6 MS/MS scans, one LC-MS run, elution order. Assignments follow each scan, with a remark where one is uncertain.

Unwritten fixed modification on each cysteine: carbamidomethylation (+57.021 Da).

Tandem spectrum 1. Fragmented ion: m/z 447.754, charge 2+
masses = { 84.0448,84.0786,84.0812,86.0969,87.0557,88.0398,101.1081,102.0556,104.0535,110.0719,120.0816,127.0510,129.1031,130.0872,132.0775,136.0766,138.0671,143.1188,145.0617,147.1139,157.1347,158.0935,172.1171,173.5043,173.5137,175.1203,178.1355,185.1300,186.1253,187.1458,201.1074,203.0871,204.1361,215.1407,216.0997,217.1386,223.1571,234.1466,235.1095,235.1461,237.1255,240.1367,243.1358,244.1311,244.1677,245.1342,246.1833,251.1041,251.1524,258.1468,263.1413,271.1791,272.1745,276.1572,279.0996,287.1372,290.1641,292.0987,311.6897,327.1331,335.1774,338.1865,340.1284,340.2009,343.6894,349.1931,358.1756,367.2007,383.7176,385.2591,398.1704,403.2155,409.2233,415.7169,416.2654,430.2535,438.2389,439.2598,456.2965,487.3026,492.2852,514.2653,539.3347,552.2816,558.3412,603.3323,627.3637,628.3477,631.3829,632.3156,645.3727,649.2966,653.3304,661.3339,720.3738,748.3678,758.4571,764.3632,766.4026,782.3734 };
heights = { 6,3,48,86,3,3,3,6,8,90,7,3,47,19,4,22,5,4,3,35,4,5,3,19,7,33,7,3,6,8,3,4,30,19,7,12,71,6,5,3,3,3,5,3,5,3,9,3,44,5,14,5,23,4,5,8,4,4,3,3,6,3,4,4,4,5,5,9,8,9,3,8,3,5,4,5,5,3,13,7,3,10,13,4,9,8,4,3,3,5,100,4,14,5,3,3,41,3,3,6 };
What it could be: unidentified

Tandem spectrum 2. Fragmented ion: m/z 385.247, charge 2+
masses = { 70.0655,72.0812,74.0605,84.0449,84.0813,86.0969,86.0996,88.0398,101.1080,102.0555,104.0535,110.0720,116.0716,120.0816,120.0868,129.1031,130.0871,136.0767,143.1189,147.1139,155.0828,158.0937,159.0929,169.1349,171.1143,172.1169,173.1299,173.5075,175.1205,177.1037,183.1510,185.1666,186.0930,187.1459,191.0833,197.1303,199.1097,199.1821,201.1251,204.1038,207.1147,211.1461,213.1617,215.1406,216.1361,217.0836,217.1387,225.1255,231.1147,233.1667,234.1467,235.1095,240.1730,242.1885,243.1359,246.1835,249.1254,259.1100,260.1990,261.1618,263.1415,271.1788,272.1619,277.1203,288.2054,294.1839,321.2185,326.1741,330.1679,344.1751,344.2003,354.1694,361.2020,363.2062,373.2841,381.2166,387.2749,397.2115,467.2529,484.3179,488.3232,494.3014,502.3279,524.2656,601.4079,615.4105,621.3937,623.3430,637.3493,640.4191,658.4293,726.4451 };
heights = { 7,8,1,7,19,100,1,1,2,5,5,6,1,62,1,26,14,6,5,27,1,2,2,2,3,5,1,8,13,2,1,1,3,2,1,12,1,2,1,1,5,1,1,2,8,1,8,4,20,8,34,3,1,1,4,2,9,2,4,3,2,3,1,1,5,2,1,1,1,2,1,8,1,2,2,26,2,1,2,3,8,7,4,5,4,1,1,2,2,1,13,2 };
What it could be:
- PVAELLK 0.65
Fragment assignments: 70.0655 [imm P], 72.0812 [imm V], 84.0449 [imm E-18], 84.0813 [imm K-17], 86.0969 [imm L/I], 101.1080 [imm K], 102.0555 [imm E], 129.1031 [y1-18], 130.0871 [y1-17], 147.1139 [y1], 169.1349 [a2], 197.1303 [b2], 240.1730 [a3], 242.1885 [y2-18], 260.1990 [y2], 373.2841 [y3], 397.2115 [b4], 484.3179 [y4-18], 502.3279 [y4]

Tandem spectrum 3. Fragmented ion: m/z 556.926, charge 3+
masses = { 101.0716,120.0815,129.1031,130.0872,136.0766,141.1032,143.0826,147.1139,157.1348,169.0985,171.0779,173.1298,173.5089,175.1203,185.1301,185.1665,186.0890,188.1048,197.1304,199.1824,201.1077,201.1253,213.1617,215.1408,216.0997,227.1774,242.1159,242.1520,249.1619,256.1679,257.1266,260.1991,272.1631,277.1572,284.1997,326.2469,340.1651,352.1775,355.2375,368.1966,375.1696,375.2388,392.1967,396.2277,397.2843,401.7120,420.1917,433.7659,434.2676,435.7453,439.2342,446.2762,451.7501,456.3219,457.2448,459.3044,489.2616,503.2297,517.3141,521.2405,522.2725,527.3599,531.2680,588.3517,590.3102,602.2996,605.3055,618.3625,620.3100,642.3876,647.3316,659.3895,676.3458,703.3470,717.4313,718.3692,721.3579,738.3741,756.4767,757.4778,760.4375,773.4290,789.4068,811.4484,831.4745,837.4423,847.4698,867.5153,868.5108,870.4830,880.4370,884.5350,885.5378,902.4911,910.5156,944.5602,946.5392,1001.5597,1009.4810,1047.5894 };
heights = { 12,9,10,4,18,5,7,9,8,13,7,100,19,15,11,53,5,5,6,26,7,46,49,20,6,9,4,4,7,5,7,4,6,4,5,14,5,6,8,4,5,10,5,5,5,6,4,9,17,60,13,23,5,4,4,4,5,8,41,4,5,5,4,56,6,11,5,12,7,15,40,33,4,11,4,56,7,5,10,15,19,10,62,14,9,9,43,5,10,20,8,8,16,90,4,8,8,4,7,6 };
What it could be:
- NTDESIEGFAHSSFK 0.65
Fragment assignments: 120.0815 [imm F], 129.1031 [y1-18], 130.0872 [y1-17], 147.1139 [y1], 188.1048 [a2], 216.0997 [b2], 277.1572 [y2-17], 605.3055 [y5], 676.3458 [y6], 880.4370 [y8], 1009.4810 [y9]

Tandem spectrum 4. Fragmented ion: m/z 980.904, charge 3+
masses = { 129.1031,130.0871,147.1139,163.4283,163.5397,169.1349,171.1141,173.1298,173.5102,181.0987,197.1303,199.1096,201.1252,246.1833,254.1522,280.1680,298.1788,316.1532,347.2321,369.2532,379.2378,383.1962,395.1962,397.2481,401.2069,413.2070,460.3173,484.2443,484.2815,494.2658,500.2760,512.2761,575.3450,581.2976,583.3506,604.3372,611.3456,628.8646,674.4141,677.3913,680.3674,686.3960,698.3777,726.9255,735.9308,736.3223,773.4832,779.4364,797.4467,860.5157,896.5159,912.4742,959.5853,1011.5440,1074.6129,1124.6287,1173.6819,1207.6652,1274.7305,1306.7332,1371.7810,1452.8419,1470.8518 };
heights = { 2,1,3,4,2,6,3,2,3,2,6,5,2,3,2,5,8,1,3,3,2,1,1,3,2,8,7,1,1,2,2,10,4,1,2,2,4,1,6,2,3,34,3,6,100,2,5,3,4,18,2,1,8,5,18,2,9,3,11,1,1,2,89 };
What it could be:
- VTQNNPKPIFLKFEKVYHPSILISK 0.75
Fragment assignments: 129.1031 [y1-18], 130.0871 [y1-17], 147.1139 [y1], 173.1298 [a2], 201.1252 [b2], 347.2321 [y3], 460.3173 [y4], 1470.8518 [precursor^2+]

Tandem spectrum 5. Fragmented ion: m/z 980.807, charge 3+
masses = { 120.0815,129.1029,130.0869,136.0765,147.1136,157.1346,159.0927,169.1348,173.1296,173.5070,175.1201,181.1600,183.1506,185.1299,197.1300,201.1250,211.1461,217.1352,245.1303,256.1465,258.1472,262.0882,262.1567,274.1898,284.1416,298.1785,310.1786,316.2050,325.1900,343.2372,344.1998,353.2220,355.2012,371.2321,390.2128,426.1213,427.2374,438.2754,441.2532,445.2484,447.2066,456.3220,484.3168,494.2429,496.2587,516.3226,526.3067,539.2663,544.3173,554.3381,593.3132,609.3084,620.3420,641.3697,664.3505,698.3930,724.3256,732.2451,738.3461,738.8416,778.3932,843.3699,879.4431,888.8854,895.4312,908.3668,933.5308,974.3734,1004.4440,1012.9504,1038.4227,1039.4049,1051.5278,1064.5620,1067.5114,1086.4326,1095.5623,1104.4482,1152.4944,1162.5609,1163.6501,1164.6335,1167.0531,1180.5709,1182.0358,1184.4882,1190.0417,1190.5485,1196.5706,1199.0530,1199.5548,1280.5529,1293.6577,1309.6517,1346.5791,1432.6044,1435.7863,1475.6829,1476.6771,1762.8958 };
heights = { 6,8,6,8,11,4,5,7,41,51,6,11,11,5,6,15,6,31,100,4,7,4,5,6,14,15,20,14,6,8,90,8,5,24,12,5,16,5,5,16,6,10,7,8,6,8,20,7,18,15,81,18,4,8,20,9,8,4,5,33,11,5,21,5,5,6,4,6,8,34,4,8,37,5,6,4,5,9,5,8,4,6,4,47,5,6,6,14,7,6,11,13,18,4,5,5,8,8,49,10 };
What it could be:
- AILLGDAAHAMVPFYGQGMNCGFEDVR at M+1 0.45
Fragment assignments: 120.0815 [imm F], 136.0765 [imm Y], 157.1346 [a2], 175.1201 [y1], 185.1299 [b2], 274.1898 [y2], 888.8854 [y15^2+], 933.5308 [b10], 1064.5620 [b11], 1184.4882 [y10]

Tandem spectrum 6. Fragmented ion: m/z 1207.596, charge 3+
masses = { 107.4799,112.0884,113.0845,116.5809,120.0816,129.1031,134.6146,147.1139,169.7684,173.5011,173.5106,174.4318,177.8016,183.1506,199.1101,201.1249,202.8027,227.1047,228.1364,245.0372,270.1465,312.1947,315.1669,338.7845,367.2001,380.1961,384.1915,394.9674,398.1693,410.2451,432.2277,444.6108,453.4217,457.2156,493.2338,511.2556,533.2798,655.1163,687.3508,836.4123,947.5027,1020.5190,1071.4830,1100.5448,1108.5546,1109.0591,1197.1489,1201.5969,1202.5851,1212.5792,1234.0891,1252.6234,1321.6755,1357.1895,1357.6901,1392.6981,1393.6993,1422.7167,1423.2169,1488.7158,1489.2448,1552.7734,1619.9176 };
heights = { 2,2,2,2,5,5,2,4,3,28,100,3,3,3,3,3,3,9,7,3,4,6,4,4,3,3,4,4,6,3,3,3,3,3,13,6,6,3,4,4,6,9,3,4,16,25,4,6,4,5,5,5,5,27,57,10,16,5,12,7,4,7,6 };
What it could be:
- LNSTVEMMPITWPQFSNIHPFQPSNQVQGYK at M+2 0.75
- LNSTVEMMPITWPQFSN[Deamidated]IHPFQPSNQVQGYK at M+1 0.10
Taxon: Saccharomyces cerevisiae
Fragment assignments for the first candidate: 120.0816 [imm F], 129.1031 [y1-18], 147.1139 [y1], 228.1364 [b2], 315.1669 [b3], 367.2001 [y3], 1020.5190 [y9], 1108.5546 [y19^2+], 1109.0591 [y19^2+ isotope], 1201.5969 [y20^2+], 1357.1895 [y23^2+], 1357.6901 [y23^2+ isotope], 1392.6981 [y12], 1393.6993 [y12 isotope], 1422.7167 [y24^2+], 1423.2169 [y24^2+ isotope]

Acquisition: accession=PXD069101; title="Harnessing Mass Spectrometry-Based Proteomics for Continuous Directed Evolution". Sample from Saccharomyces cerevisiae. Sample details: method: nano C18 LC, Orbitrap Fusion DDA, label-free. The proteins had been digested by trypsin. Fragmentation was done with HCD.